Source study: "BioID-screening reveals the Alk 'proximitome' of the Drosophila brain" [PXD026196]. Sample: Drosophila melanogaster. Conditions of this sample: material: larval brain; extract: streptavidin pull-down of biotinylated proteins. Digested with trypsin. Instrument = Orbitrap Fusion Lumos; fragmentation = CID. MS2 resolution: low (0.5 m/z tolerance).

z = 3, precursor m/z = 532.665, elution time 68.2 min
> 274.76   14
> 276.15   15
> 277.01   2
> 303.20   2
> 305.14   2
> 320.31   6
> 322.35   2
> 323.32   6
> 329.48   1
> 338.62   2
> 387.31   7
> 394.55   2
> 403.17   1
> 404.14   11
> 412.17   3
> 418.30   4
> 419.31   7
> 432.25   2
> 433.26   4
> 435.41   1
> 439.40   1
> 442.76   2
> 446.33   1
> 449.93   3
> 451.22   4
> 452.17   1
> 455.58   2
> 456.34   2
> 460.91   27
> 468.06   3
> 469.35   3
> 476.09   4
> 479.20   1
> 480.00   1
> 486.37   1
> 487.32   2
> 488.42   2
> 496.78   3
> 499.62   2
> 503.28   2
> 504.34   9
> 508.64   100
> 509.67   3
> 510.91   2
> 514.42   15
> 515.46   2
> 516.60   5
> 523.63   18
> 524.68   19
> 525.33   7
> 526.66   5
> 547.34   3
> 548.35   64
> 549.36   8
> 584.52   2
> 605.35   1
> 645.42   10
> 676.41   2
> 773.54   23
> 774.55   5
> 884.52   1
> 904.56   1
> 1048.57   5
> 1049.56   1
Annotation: 274.76 (y(2)^2+) | 387.31 (b(4)^2+) | 412.17 (y(4)^2+) | 419.31 (b(1)) | 433.26 (y(1)-H2O) | 451.22 (y(1)) | 452.17 (y(1) 13C) | 460.91 (b(5)^2+) | 504.34 (a(2)) | 514.42 (b(2)-H2O) | 515.46 (b(2)-H2O 13C) | 524.68 (b(6)^2+) | 548.35 (y(2)) | 549.36 (y(2) 13C) | 645.42 (b(3)) | 676.41 (y(3)) | 773.54 (b(4)) | 774.55 (b(4) 13C) | 1048.57 (b(6)) | 1049.56 (b(6) 13C)
Peptide candidates:
1) [TMTpro]-NIIQFQPK[TMTpro]	near certain
PTMs: a TMTpro tag on the N-terminus and a TMTpro tag on K8 | Monoisotopic mass: 1594.9692 Da | Share of listed intensity explained: 49% | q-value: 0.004 | Protein match: Tyrosine-protein phosphatase 99A (Ptp99A, P35832) | Protein's organism: Drosophila melanogaster | Order not fixed by the main ion series: none